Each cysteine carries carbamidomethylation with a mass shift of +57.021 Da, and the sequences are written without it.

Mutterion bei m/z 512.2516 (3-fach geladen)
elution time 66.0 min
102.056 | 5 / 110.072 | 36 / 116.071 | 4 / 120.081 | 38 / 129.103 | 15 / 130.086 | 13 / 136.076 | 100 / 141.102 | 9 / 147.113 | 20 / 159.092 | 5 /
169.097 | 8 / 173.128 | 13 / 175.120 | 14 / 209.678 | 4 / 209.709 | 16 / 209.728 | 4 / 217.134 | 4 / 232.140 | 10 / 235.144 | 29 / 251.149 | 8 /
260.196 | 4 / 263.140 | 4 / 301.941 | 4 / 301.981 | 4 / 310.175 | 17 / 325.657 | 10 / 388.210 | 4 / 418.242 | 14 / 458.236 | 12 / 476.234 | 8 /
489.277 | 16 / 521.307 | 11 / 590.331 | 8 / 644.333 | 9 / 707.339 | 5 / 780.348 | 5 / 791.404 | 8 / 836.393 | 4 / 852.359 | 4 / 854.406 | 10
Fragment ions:
147.113  y1
260.196  y2
521.307  y4
251.149  b2
388.210  b3
325.657  b5++
129.103  y1-H2O
130.086  y1-NH3
110.072  immonium H
120.081  immonium F
136.076  immonium Y
Leading candidate: LHHFDSNYFNIK
Estimated confidence: confident
Mods: none
Theoretical neutral mass: 1533.7365 Da
Matched intensity: 50%
Measured neutral mass: 1533.733 Da
Stretches of unproven order: L1-H2, F4-D5, S6-Y8, F9-N10

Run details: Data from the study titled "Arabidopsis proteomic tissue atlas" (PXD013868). The sample was prepared from Arabidopsis thaliana. Sample conditions: strain: Columbia-0; genotype: wild type. Proteins were digested with trypsin. Tandem mass spectra were obtained on Q Exactive HF by means of HCD fragmentation.